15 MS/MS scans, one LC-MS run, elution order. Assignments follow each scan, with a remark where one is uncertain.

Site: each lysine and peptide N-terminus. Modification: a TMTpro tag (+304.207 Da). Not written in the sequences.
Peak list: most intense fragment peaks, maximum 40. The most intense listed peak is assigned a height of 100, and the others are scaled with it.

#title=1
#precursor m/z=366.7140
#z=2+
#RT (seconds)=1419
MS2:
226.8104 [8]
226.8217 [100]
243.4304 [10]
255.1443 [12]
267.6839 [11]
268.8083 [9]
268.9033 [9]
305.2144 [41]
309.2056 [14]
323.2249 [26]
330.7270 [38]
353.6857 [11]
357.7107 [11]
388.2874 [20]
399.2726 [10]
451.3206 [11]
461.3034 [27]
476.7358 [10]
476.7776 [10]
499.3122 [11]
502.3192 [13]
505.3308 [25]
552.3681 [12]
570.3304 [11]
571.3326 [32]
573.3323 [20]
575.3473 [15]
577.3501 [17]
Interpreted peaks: no assignments
What it could be: unknown

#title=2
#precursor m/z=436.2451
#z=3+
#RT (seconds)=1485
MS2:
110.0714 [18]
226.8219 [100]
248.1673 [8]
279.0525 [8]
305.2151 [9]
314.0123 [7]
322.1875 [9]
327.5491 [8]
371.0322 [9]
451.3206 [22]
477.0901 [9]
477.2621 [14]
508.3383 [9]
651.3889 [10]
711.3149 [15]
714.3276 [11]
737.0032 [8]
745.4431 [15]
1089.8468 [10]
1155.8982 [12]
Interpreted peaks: no assignments
What it could be: unassigned

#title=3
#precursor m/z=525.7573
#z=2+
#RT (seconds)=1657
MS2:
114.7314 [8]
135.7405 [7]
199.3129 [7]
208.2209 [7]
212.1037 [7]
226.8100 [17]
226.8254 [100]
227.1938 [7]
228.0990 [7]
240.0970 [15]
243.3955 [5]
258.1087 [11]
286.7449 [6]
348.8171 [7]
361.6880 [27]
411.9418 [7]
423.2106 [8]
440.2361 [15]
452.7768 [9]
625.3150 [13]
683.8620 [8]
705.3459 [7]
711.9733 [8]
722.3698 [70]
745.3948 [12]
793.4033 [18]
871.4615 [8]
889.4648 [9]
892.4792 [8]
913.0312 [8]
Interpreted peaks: no assignments
What it could be: not identified

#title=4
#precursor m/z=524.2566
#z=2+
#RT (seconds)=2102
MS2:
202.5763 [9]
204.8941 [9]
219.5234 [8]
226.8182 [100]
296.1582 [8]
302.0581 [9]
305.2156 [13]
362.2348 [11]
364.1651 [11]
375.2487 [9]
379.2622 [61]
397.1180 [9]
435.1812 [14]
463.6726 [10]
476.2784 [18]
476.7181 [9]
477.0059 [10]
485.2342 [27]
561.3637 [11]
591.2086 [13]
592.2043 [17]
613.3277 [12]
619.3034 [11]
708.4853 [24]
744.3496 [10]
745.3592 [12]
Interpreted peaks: no assignments
What it could be: not identified

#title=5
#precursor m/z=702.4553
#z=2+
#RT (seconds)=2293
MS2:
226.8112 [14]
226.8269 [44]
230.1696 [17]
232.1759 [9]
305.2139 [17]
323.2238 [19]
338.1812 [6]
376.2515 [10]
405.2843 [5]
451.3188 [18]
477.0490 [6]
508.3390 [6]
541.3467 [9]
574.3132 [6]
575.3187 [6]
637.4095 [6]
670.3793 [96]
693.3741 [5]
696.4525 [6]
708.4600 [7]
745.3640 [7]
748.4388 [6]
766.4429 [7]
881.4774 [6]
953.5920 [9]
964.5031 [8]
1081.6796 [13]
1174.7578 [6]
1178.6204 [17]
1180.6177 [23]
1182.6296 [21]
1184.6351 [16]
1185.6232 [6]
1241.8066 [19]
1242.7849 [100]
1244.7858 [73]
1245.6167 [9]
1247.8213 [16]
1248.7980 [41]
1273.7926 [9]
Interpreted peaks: no assignments
What it could be: no confident match

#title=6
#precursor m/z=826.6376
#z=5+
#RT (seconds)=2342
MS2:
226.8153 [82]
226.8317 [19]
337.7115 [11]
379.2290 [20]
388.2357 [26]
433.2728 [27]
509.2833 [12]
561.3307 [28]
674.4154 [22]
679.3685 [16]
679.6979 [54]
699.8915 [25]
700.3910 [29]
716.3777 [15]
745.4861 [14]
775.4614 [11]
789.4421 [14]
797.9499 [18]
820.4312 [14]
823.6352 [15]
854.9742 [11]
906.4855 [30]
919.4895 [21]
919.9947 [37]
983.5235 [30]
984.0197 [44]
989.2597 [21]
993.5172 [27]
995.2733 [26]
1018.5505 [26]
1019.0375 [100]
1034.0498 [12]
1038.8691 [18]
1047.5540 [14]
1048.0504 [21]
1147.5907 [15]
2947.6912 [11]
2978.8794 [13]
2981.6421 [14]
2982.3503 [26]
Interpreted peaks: 984.0197 (b14++ iso1); 919.9947 (b13++ iso1); 983.5235 (b14++); 700.3910 (b9++ iso1); 561.3307 (b2+); 433.2728 (b1+); 1018.5505 (y12++); 699.8915 (b9++); 674.4154 (b3+); 919.4895 (b13++); 1048.0504 (b15++ iso1); 797.9499 (b11++); 679.3685 (y12+++); 789.4421 (b11-NH3++); 1047.5540 (b15++); 775.4614 (b4+); 854.9742 (b12++)
What it could be: {"QQITQNPQRPVNEQQPQTEEKKETHNS": 0.90}
Modified residues: only the fixed ones
Molecular formula: C156[13C]21H289N47[15N]6O59
Theoretical neutral mass: 4128.1770 Da
Mass error: -6.1 ppm
Explained intensity: 40%
Cleavages seen: 10 of 26

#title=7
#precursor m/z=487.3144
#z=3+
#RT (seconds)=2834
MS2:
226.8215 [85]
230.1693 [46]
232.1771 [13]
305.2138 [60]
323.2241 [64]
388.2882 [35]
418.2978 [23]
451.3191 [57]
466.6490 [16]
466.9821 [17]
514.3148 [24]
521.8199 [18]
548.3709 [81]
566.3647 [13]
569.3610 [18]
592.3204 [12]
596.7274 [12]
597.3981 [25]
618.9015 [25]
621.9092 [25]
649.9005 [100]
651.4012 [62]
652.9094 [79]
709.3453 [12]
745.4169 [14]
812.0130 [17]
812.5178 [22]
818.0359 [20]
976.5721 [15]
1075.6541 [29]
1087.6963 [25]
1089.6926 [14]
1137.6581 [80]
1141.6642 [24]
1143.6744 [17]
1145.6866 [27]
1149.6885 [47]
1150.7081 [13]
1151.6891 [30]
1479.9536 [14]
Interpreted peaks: no assignments
What it could be: no peptide assigned

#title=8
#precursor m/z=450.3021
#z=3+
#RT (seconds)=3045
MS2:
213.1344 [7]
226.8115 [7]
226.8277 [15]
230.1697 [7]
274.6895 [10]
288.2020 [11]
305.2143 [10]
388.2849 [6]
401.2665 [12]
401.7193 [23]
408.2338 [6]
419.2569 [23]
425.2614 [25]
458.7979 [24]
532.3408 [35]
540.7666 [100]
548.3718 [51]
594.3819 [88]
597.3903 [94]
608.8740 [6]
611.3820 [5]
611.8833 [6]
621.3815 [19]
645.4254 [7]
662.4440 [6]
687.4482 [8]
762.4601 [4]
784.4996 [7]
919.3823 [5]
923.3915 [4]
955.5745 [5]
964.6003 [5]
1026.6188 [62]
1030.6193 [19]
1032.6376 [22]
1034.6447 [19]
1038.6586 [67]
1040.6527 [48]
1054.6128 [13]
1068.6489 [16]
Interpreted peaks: no assignments
What it could be: unassigned

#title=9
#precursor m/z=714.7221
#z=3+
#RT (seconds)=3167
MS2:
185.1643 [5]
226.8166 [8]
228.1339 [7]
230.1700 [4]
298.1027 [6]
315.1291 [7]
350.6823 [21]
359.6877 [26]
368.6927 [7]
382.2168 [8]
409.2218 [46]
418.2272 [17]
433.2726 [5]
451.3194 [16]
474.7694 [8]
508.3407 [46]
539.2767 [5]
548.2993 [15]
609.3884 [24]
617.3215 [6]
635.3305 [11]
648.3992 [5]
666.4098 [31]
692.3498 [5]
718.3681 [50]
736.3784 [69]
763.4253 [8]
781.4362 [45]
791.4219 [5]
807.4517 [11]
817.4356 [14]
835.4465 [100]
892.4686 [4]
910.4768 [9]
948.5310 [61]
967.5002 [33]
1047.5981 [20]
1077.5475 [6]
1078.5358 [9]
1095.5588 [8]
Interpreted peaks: no assignments
What it could be: not identified

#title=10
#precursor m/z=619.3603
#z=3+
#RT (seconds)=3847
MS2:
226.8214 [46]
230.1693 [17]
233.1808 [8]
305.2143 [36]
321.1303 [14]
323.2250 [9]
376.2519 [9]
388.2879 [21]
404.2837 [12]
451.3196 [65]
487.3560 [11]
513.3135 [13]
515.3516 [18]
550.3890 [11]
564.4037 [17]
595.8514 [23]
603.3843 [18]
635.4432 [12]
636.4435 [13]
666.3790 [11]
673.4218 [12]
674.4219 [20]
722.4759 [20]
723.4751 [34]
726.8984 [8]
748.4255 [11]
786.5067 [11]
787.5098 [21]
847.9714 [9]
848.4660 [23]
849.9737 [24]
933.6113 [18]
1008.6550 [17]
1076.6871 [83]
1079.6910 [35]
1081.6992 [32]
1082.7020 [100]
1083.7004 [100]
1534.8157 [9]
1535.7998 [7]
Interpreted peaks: no assignments
What it could be: unknown

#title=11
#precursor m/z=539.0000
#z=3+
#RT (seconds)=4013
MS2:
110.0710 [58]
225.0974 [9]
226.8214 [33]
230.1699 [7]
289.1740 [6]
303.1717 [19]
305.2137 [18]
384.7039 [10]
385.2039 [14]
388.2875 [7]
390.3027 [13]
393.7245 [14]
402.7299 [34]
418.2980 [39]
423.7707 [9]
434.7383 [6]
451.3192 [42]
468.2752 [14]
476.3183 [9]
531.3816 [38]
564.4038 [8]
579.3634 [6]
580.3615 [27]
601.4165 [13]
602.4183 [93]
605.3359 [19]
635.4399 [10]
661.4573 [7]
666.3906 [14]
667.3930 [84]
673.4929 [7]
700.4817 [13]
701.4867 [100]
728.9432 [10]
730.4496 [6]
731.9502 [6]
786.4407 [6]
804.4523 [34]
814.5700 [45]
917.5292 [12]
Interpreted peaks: 110.0710 (immonium H); 451.3192 (y1+); 605.3359 (b2+); 303.1717 (b2++); 305.2137 (whole tag); 468.2752 (b1+); 384.7039 (b3++); 635.4399 (y3+); 564.4038 (y2+)
What it could be: {"YHYVIALK": 0.70, "another sequence or form": 0.30}

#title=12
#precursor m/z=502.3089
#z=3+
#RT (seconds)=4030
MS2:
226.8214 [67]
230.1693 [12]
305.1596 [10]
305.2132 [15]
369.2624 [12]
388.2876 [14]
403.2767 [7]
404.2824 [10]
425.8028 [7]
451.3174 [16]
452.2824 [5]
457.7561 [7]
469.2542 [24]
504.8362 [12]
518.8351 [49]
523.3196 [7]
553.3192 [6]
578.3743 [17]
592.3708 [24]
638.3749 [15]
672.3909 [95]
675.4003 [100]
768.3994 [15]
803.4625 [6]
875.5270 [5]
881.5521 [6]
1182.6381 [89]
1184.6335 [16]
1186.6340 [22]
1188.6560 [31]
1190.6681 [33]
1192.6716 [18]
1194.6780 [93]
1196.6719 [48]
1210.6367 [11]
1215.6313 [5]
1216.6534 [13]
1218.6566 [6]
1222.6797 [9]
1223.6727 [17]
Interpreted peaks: 518.8351 (b4++); 592.3708 (b5++); 469.2542 (y3+); 305.2132 (whole tag); 768.3994 (y6+); 369.2624 (b1++); 305.1596 (y2-NH3+); 425.8028 (b2++)
What it could be: {"KIGEFFR": 0.50, "another sequence or form": 0.50}

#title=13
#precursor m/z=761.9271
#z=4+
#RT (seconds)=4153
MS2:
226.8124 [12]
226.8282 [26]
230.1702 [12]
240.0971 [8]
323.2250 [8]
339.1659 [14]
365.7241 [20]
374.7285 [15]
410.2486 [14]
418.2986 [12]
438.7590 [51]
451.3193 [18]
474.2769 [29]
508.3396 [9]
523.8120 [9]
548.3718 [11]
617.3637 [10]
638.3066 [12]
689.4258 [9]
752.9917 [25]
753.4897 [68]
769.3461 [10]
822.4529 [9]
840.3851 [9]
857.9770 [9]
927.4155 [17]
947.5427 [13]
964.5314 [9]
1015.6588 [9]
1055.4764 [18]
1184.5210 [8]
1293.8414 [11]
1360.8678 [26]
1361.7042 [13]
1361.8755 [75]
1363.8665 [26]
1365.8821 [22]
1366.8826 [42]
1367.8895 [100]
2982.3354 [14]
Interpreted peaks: no assignments
What it could be: none found

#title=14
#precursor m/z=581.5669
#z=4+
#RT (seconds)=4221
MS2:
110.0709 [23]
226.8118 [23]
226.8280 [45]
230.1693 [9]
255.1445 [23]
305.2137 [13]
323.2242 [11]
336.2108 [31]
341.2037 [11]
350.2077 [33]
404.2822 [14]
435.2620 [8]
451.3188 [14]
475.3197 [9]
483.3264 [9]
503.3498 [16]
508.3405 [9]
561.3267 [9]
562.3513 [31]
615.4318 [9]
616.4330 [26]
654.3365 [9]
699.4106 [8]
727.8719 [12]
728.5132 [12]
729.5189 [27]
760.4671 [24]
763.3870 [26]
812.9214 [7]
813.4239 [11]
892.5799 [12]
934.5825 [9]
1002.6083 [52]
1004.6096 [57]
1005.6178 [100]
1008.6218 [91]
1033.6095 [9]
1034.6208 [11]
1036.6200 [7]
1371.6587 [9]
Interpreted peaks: no assignments
What it could be: no confident match

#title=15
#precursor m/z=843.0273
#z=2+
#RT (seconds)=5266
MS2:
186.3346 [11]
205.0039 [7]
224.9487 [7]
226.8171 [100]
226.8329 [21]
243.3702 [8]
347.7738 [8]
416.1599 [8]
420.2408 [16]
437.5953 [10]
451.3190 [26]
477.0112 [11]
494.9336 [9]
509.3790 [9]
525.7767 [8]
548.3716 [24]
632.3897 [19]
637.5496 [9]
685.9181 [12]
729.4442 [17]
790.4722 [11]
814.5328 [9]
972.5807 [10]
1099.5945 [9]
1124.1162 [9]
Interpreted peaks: no assignments
What it could be: no peptide assigned

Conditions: The sample material stems from Bdellovibrio bacteriovorus HD100. Peptides were produced with trypsin as the protease. Instrument | Orbitrap Fusion Lumos.